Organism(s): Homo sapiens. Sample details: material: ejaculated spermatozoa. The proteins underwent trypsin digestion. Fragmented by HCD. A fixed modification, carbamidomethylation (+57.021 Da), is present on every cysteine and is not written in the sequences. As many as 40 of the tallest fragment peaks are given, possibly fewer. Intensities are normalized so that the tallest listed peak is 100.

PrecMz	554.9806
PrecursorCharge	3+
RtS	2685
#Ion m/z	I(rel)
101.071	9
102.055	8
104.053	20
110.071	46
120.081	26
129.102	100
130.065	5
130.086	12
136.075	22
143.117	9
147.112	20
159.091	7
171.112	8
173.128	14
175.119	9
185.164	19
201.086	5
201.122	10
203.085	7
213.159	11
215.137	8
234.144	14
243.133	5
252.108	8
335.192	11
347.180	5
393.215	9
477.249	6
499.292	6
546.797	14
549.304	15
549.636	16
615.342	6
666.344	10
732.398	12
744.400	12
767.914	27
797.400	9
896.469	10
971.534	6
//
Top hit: KANTRVDLVTMVTSK
Conf.: 99%
Modifications: none; Calculated monoisotopic mass: 1661.9134 Da; Error: +3.9 ppm; Matched intensity: 50%; Cleavages seen: 9 of 14; Protein: Glutamine-dependent NAD(+) synthetase (NADSYN1, Q6IA69); Location: 208-222; Neutral mass: 1661.920 Da
Annotated peaks: 147.112 [y1], 234.144 [y2], 335.192 [y3], 666.344 [y6], 546.797 [y10(2+)], 732.398 [y13(2+)], 767.914 [y14(2+)], 393.215 [b7(2+)], 499.292 [b9(2+)], 615.342 [b11(2+)], 129.102 [y1-H2O], 130.086 [y1-NH3], 549.304 [p-NH3(3+)], 104.053 [Imm-M], 549.636 [p-NH3(3+)+i]